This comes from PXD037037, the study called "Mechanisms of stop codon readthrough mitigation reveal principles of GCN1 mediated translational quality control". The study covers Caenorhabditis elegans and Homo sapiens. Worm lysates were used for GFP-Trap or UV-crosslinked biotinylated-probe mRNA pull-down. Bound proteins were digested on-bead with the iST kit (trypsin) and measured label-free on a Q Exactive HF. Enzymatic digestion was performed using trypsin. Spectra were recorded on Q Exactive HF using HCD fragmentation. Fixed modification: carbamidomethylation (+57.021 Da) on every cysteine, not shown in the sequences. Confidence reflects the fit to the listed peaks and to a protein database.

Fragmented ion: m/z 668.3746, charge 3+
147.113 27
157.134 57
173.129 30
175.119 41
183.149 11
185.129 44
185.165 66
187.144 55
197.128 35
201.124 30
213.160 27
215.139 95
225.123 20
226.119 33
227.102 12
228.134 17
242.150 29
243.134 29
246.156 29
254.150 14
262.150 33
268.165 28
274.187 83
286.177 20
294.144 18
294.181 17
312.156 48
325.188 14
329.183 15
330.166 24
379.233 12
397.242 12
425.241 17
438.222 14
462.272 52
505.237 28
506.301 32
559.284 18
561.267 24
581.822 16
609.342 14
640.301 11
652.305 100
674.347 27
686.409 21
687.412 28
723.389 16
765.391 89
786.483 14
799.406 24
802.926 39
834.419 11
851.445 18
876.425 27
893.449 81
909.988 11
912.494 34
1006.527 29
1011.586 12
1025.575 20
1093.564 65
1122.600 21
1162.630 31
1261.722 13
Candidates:
  ALTIGNTAVHLLSSHVDVR (confidence 0.99)
Formula: C87H147N27O27
Calculated mass: 2002.0960 Da
Matched intensity: 23%
Bonds covered: 9 of 18
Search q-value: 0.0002
From protein: BIG2 domain-containing protein (npp-12, P91495)
Organism: Caenorhabditis elegans
Annotation:
a2 157.134
y1 175.119
b2 185.129
b3-H2O 268.165
y2 274.187
b3 286.177
y10++ 581.822
y7 799.406
y15++ 802.926
y17++ 909.988
y8 912.494
y9 1025.575
y10 1162.630
Probable co-eluting peptide: VLGTIQNFPAFK/2 at m/z 667.88, with y1 147.113, b2 213.160, y2 294.181, y4 462.272, y5 609.342, y7 851.445, y10 1122.600